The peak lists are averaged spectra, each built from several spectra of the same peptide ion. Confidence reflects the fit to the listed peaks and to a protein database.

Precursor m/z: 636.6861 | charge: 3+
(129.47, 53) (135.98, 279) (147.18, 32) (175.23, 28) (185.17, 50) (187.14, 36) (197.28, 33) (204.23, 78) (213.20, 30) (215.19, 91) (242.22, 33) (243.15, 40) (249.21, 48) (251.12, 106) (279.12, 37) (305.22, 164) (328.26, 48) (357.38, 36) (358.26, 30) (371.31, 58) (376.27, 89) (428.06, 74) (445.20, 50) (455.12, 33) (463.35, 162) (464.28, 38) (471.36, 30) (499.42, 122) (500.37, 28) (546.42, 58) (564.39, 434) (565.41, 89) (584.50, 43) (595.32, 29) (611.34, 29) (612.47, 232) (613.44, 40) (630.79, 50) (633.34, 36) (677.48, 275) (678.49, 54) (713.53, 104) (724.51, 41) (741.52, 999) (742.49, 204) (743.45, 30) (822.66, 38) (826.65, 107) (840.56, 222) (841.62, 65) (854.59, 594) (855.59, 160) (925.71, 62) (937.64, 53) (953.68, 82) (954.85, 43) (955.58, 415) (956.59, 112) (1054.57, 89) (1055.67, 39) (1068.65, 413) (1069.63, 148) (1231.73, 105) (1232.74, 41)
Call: RQTLLELVDYITSATGK (prob. 0.99)
Formula: C84H142N22O28 | Calculated mass: 1907.0364 Da | Share of listed intensity explained: 84% | Bonds covered: 13 of 16 | Order taken from the database: R1-L4
Annotated peaks: [(741.52, "b6"), (854.59, "b7"), (564.39, "y6"), (955.58, "y9"), (1068.65, "b9"), (135.98, "imm Y"), (677.48, "y7"), (612.47, "b5"), (840.56, "y8"), (742.49, "b6 iso1"), (305.22, "y3"), (463.35, "y5"), (855.59, "b7 iso1"), (1069.63, "b9 iso1"), (499.42, "b4"), (956.59, "y9 iso1"), (826.65, "a7"), (1231.73, "b10"), (713.53, "a6"), (565.41, "y6 iso1"), (376.27, "y4"), (1054.57, "y10"), (953.68, "b8"), (204.23, "y2"), (841.62, "y8 iso1"), (546.42, "y6-H2O"), (371.31, "b6²⁺"), (678.49, "y7 iso1"), (954.85, "b8 iso1"), (724.51, "b6-NH3"), (1232.74, "b10 iso1"), (613.44, "b5 iso1"), (1055.67, "y10 iso1"), (464.28, "y5 iso1"), (147.18, "y1"), (471.36, "a4"), (500.37, "b4 iso1")]

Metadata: Sample: Zea mays. Fragmentation | HCD. Fragment m/z values are accurate only to about 0.5.